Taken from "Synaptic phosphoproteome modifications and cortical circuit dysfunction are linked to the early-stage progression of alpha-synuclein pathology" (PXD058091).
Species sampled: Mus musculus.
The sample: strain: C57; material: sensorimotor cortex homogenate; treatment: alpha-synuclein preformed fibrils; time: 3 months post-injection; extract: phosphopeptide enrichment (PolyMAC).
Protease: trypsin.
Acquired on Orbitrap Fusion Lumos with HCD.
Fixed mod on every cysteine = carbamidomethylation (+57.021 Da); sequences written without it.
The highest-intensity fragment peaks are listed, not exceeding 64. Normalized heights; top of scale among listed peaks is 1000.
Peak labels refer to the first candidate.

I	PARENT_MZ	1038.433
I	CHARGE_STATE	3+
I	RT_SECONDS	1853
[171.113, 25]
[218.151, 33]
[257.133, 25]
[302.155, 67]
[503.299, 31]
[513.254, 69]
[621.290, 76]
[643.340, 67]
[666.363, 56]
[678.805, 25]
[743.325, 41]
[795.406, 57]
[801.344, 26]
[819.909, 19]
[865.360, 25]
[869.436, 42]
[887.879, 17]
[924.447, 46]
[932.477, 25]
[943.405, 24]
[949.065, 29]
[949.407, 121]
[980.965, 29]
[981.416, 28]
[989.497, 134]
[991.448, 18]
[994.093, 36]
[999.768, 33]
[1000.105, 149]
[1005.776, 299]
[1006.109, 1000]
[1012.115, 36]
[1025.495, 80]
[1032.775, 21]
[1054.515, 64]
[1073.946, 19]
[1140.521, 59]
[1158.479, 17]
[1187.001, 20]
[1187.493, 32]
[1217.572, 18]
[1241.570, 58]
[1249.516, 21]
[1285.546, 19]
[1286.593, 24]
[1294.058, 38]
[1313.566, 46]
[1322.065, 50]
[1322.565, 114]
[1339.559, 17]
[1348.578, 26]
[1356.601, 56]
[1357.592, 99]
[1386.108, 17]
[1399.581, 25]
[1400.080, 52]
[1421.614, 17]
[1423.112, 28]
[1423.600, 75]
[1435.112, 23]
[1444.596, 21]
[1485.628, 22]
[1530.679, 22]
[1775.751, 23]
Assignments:
171.113: b2
218.151: y2
302.155: b3
503.299: y4
513.254: y8^2
621.290: y10^2
643.340: b7
666.363: y5
678.805: y11^2
743.325: y12^2
795.406: y6
865.360: y14^2
869.436: b9
887.879: b17-98^2
924.447: y7
1005.776: parent-98^3
1006.109: parent-98^3 isotope
1025.495: y8
1054.515: b11
1073.946: y18-98^2
1140.521: y9
1187.001: y20-98^2
1187.493: y20-98^2 isotope
1217.572: b12
1241.570: y10
1286.593: b13-98
1322.065: y23-98^2
1322.565: y23-98^2 isotope
1339.559: y11-17
1356.601: y11
1357.592: y24-98^2
1399.581: b25-98^2
1400.080: b25-98^2 isotope
1423.112: y25-98^2
1435.112: b26-98^2
1485.628: y12
1530.679: b15-98
First choice: GLMAGGRPEGQYS(ph)EDEDTDTEEYREAK
Confidence: almost certain, 99%
Modified residues: phosphorylation on S13
Monoisotopic mass: 3112.2605 Da
Matched intensity: 73%
Backbone bonds with an ion: 17 of 26
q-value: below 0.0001
Source protein: Chaperone Ric-8A (Ric8a, Q3TIR3)
Organism: Mus musculus
Observed mass: 3112.277 Da
Stretches of unproven order: G1-L2, A4-R7, P8-E9, G10-Q11, E14-D15, R24-E25, A26-K27